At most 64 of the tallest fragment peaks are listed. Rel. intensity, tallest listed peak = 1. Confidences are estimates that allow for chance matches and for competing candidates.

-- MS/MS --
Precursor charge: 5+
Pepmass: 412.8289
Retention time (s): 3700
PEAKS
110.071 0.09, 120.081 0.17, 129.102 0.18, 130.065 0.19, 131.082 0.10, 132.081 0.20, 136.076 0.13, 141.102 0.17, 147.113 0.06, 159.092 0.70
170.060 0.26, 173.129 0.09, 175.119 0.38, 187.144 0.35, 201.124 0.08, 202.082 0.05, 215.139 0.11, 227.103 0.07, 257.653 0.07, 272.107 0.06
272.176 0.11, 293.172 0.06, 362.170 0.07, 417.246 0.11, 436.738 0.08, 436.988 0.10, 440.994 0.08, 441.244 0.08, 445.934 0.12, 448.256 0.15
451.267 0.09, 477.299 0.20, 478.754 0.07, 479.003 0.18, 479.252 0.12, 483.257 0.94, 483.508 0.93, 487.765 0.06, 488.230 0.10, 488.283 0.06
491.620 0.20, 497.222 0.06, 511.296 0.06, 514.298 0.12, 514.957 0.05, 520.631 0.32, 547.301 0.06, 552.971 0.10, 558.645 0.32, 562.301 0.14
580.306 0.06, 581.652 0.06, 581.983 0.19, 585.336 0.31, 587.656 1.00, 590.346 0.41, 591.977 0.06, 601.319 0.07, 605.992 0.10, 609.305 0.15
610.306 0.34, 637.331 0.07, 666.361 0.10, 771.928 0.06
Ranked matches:
- LWSNSHRPELVRPALER [very strong, 99%]
Modified residues: none; Monoisotopic mass: 2059.1075 Da; Matched intensity: 38%; Bonds covered: 11 of 16; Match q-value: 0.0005; From protein: Aldo-keto reductase family 1 member C2 (AKR1C2, P52895)
What each peak is: 110.071 imm. H, 159.092 imm. W, 175.119 y1, 272.176 a2, 293.172 y5²⁺, 417.246 y3, 445.934 y11³⁺, 477.299 y8²⁺, 488.283 y4, 491.620 y12³⁺, 520.631 y13³⁺, 558.645 y14³⁺, 585.336 y5, 587.656 y15³⁺, 590.346 y10²⁺, 771.928 y13-NH3²⁺

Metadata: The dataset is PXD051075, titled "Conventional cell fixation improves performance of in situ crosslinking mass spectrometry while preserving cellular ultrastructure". Species listed for the study: Escherichia coli and Homo sapiens. The study tests whether pre-fixing cells with 4% formaldehyde, optionally followed by Triton X-100 permeabilization, preserves cell structure and improves in situ protein labeling and crosslinking for crosslinking mass spectrometry. These runs are monovalent NHS-ester labeling experiments in A549 lung carcinoma cells, comparing live cells with formaldehyde-fixed and fixed plus permeabilized cells, to measure the percent of the proteome labeled. Sample conditions: strain: A549; material: cells; treatment: no fixation; dose: 1 mM labeling reagent; time: 30 min labeling; medium: Ham's F-12K with 10% FBS. Digestion: trypsin. These are HCD spectra acquired on Orbitrap Eclipse.